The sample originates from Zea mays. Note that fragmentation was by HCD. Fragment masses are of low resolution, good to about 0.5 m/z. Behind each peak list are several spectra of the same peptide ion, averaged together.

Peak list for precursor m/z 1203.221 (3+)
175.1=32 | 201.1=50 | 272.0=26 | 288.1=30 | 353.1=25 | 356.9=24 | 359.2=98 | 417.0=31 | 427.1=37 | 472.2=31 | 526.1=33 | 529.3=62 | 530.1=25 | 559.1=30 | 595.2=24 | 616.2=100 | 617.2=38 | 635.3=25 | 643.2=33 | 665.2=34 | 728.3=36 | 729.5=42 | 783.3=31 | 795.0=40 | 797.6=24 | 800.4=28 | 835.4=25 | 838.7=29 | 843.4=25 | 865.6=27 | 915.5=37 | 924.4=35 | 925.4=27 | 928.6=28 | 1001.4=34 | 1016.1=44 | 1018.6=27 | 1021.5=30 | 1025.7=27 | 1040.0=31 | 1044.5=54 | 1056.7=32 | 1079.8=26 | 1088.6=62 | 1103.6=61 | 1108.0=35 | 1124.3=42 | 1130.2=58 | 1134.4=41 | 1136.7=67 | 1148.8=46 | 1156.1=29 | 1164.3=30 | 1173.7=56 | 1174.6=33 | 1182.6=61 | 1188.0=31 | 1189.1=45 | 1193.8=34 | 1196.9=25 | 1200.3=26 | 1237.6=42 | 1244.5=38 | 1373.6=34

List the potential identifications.
AEAAESFEADLPAEEVM[Oxidation]AVEEEAEEDALSGIALR
Reliability: 0.99
Other candidates: -

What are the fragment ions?
175.1: y1; 201.1: b2; 272.0: b3; 288.1: y2; 359.2: y3; 472.2: y4 or b5; 529.3: y5; 559.1: b6; 616.2: y6; 617.2: y6 isotope; 729.5: y7; 800.4: y8; 835.4: b8; 915.5: y9; 1044.5: y10; 1134.4: b11; 1173.7: y11; 1174.6: y11 isotope; 1182.6: b22++; 1189.1: y22++; 1237.6: y23++; 1244.5: y12; 1373.6: y13

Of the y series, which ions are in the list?
y1, y2, y3, y5, y6, y7, y8, y9, y10, y11, y12, y13, y22 and y23.

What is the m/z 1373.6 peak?
m/z 1373.6 is labelled y13, which refers to the last 13 residues (EAEEDALSGIALR), charge 1+.

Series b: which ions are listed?
b2, b3, b6, b8, b11 and b22.

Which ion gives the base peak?
m/z 616.2 is due to y6, that is, the last 6 residues (SGIALR), charge 1+.